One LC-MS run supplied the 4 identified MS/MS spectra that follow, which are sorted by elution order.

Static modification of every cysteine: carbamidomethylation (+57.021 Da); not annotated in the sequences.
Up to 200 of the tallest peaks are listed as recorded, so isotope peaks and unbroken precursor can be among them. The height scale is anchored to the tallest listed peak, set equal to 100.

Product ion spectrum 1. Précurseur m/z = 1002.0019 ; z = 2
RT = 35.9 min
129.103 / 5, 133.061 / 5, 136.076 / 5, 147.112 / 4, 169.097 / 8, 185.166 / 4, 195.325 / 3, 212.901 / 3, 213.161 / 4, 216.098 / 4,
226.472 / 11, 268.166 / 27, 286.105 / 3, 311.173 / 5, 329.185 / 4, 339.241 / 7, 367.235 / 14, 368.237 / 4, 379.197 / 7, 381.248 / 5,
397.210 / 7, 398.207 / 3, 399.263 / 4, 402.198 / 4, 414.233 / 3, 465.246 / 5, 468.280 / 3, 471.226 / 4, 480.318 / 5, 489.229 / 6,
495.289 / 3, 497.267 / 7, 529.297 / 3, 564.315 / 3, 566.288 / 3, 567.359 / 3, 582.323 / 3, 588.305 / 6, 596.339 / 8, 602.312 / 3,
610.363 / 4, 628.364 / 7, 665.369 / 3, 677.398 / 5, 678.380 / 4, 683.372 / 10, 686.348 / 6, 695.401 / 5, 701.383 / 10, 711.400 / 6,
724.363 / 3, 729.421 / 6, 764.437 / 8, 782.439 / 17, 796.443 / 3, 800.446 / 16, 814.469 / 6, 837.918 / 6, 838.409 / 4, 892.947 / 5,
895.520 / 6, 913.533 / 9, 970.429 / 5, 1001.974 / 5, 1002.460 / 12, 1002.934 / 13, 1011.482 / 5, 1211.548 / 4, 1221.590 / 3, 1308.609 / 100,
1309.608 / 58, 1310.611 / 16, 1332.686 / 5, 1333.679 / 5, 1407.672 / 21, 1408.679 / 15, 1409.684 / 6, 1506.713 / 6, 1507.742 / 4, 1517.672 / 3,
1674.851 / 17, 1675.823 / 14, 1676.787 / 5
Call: LSQPAVVPAEGTEIEYSGR
Assignment confidence: 90%
Fragment matches: 724.363 y6, 1011.482 y9 +GTE, 1211.548 y11 +AE, 1308.609 y12 +P, 1407.672 y13 +V, 1506.713 y14 +V, 1674.851 y16 +PA, 837.918 y16²⁺, 329.185 b3 +LSQ, 497.267 b5 +PA, 596.339 b6 +V, 695.401 b7 +V, 892.947 y17-H2O²⁺, 311.173 b3-H2O, 677.398 b7-H2O, 678.380 b7-NH3, 268.166 PAV internal, 367.235 PAVV internal, 397.210 VPAE internal, 136.076 immonium Y, 368.237 PAVV internal M+1, 1309.608 y12 M+1, 1310.611 y12 M+2, 1408.679 y13 M+1, 1409.684 y13 M+2

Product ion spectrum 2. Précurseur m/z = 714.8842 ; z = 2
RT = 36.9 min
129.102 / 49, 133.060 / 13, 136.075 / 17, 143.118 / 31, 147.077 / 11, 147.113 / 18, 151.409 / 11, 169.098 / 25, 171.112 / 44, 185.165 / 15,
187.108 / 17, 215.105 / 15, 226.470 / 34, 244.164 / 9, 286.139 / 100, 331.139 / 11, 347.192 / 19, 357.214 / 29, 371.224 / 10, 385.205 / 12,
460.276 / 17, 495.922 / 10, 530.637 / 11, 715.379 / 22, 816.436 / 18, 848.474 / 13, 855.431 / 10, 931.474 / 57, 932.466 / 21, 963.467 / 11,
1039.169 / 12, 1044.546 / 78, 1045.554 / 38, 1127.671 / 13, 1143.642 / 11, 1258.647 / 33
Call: VADVLDEQVLAEK
Assignment confidence: 99%
Fragment matches: 147.113 y1 +K, 347.192 y3 +AE, 460.276 y4 +L, 816.436 y7 +EQV, 931.474 y8 +D, 1044.546 y9 +L, 1143.642 y10 +V, 1258.647 y11 +D, 171.112 b2 +VA, 286.139 b3 +D, 385.205 b4 +V, 129.102 y1-H2O, 143.118 a2, 357.214 a4, 1045.554 y9 M+1

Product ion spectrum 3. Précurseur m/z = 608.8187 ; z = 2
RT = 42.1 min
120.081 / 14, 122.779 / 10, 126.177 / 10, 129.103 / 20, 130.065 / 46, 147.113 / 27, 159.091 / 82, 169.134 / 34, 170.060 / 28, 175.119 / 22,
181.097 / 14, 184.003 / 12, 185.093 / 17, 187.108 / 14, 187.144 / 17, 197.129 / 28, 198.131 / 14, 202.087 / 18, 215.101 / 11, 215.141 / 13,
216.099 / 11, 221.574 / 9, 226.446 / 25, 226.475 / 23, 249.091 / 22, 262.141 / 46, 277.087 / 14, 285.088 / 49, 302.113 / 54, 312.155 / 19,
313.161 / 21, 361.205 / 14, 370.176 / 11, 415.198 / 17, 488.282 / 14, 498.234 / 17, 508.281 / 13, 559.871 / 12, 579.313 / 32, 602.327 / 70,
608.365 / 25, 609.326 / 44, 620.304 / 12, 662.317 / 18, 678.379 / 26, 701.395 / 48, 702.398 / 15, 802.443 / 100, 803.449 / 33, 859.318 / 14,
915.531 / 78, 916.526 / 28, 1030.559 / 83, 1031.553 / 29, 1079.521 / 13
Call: WDLTVNELAR
Assignment confidence: 99%
Fragment matches: 175.119 y1 +R, 488.282 y4 +ELA, 602.327 y5 +N, 701.395 y6 +V, 802.443 y7 +T, 915.531 y8 +L, 1030.559 y9 +D, 302.113 b2 +WD, 415.198 b3 +L, 498.234 b4-H2O, 187.144 LT-CO internal, 197.129 LT-H2O internal, 215.141 LT internal, 159.091 immonium W, 702.398 y6 M+1, 803.449 y7 M+1, 916.526 y8 M+1

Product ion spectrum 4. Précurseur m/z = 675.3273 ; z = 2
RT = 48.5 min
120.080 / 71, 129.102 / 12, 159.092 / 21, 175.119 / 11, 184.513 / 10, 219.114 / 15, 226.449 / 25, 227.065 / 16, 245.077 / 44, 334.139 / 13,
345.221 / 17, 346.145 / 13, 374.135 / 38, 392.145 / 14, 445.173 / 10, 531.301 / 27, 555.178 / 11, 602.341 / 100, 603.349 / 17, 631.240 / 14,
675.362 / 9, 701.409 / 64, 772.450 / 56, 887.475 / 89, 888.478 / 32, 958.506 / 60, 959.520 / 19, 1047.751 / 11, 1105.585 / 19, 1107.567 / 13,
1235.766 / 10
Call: EDFADAVAWVAR
Assignment confidence: 99%
Fragment matches: 175.119 y1 +R, 345.221 y3 +VA, 531.301 y4 +W, 602.341 y5 +A, 701.409 y6 +V, 772.450 y7 +A, 887.475 y8 +D, 958.506 y9 +A, 1105.585 y10 +F, 245.077 b2 +ED, 392.145 b3 +F, 227.065 b2-H2O, 374.135 b3-H2O, 445.173 b4-H2O, 631.240 b6-H2O, 219.114 FA internal, 334.139 DFA internal, 120.080 immonium F, 159.092 immonium W, 603.349 y5 M+1, 888.478 y8 M+1

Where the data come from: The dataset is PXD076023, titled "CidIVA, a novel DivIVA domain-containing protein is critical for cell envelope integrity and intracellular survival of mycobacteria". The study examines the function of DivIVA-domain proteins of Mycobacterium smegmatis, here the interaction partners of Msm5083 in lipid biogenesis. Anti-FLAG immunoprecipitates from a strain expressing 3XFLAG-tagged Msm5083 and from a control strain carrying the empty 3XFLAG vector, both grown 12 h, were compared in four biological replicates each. FLAG immunoprecipitation from cell lysates; reduction with TCEP, alkylation with iodoacetamide, trypsin digestion 16 h at 37 °C, C18 cleanup; LC-MS/MS on Orbitrap, Proteome Discoverer results. Conditions of this sample: organism: Mycobacterium smegmatis; material: cell lysate immunoprecipitate; treatment: anti-FLAG pull-down; time: 12 h growth. The digesting enzyme was trypsin. Mass spectrometer orbitrap, fragmentation HCD.